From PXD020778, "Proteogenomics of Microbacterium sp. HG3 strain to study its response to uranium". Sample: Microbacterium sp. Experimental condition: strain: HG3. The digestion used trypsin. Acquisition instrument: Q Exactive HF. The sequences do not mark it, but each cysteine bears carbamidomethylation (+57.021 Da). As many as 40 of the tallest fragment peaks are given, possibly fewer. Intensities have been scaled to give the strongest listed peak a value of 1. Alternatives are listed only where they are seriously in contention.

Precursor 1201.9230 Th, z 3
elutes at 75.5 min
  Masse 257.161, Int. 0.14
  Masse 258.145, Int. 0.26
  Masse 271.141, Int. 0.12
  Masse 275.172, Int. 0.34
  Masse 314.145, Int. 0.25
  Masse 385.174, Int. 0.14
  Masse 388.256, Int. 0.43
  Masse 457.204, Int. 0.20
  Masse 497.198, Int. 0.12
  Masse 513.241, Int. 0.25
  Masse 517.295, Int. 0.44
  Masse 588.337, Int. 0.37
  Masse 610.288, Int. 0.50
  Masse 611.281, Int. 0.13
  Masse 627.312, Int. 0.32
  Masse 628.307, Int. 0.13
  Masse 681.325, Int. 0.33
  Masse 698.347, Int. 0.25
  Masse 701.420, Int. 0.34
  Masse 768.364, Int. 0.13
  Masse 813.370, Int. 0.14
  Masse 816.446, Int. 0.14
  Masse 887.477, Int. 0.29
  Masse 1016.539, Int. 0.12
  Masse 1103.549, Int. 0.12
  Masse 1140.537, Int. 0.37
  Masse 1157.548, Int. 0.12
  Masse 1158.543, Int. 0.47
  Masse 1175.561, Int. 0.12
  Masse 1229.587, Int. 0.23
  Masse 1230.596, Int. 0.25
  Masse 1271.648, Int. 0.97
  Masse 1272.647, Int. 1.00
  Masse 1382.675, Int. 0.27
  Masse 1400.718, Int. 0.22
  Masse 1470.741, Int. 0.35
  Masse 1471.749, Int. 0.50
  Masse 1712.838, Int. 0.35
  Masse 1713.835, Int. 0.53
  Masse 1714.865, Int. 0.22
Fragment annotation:
y2	275.172
y3	388.256
y4	517.295
y5	588.337
y6	701.420
y7	816.446
y8	887.477
y9	1016.539
y10	1103.549
y12	1271.648
y14	1470.741
y18	1712.838
b5	457.204
b7	627.312
b8	698.347
b13	1175.561
y2-H2O	257.161
y2-NH3	258.145
y13-NH3	1382.675
b6-NH3	497.198
b7-NH3	610.288
b8-NH3	681.325
b9-NH3	768.364
b13-H2O	1157.548
b13-NH3	1158.543
int. AAQ	271.141
int. APSE	385.174
y12 iso1	1272.647
y14 iso1	1471.749
y18 iso1	1713.835
Putative IDs:
1. AAENAGIASSTTTPTGSGFGIGGGAAQAPSEADLAEIQK: 0.90
PTMs: none
Theoretical neutral mass: 3602.7336 Da
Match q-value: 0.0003
Neutral mass: 3602.747 Da
Residues the ladder does not order: A1-A5, G6-I7, S9-T13, P14-I21, G22-A25, A26-Q27, A28-P29, Q38-K39